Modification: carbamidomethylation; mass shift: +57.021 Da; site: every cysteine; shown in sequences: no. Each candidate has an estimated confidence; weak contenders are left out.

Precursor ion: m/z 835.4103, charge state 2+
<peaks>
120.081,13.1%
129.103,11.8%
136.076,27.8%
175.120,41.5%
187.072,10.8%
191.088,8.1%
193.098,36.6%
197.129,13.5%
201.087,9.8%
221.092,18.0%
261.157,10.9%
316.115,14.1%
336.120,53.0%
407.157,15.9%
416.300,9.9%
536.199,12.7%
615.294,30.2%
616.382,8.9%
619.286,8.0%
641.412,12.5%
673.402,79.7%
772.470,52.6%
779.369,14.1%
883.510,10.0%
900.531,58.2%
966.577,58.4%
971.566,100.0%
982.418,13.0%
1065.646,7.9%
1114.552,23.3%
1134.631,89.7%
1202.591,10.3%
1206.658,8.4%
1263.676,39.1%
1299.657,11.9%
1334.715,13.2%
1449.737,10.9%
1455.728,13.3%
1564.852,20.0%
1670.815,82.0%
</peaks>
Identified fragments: [(136.076, "immonium Y"), (175.120, "y1"), (187.072, "int. DA"), (193.098, "a2"), (201.087, "int. AE"), (221.092, "b2"), (316.115, "int. DAE"), (336.120, "b3"), (407.157, "b4"), (416.300, "y3"), (536.199, "b5"), (616.382, "y5"), (673.402, "y6"), (772.470, "y7"), (883.510, "y8-17"), (900.531, "y8"), (971.566, "y9"), (1134.631, "y10"), (1263.676, "y11"), (1334.715, "y12"), (1449.737, "y13")]
Peptide call: GYDAEYAQVGAELKR
Confidence: 99%
Other possibilities: -
Modifications: none | Share of listed intensity explained: 66% | Cleavages seen: 11 of 14 | Protein: Calcineurin-like phosphoesterase (SRIMR7_00745, A0ABY3YSV6) | Location: 83-97 | Precursor neutral mass: 1668.806 Da | Stretches of unproven order: G1-Y2, A11-E12, L13-K14

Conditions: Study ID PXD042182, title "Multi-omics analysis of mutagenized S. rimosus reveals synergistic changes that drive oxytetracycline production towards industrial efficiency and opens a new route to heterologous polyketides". The biological material was derived from Streptomyces rimosus subsp. rimosus. Sample conditions: material: cells. The digestion used trypsin. Mass spectrometer: Q Exactive HF. Multiply charged fragments may be listed at their singly charged m/z, since the data were charge-deconvoluted.